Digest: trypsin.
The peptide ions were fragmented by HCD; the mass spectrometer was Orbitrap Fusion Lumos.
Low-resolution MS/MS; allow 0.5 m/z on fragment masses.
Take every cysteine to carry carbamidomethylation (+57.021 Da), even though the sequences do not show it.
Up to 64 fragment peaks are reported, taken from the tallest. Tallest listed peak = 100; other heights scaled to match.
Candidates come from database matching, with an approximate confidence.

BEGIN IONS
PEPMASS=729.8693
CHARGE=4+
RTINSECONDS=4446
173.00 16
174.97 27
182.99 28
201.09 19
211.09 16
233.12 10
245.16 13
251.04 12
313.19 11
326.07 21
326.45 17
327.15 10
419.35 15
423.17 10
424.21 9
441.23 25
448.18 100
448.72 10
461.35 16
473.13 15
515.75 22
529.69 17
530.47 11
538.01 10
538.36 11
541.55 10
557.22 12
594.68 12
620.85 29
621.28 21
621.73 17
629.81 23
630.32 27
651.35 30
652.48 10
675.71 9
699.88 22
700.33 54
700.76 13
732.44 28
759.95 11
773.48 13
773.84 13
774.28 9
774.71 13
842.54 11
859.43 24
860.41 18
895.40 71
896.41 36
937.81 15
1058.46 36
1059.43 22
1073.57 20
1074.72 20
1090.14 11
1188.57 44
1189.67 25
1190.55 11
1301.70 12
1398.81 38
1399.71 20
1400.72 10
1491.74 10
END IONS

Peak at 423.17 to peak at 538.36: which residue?
The spacing comes out at 115.19. That corresponds to aspartate (D), residue mass 115.03.

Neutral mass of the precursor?
The expression (m/z − 1.00728) × 4 evaluates to 2915.448 Da.

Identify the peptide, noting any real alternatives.
HREDIEDYISLFPLDDVQPSKLMR
Probability: 0.99

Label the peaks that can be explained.
326.07 b5^2+; 419.35 y3; 423.17 b3; 448.18 b7^2+; 529.69 b8^2+; 538.36 b4; 629.81 b10^2+; 651.35 b5; 652.48 b5 isotope; 700.33 y12^2+; 759.95 b12^2+; 773.48 y13^2+; 859.43 y7; 895.40 b7; 896.41 b7 isotope; 1058.46 b8; 1059.43 b8 isotope; 1073.57 y9; 1188.57 y10; 1189.67 y10 isotope; 1301.70 y11; 1398.81 y12; 1399.71 y12 isotope

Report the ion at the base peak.
Peak m/z 448.18 -> b7^2+: the first 7 residues (HREDIED), charge 2+.

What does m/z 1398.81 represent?
m/z 1398.81 is due to y12, that is, the last 12 residues (PLDDVQPSKLMR), charge 1+.

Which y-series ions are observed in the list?
y3, y7, y9, y10, y11, y12 and y13.

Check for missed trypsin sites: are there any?
Missed sites: 2, after R2 and K21.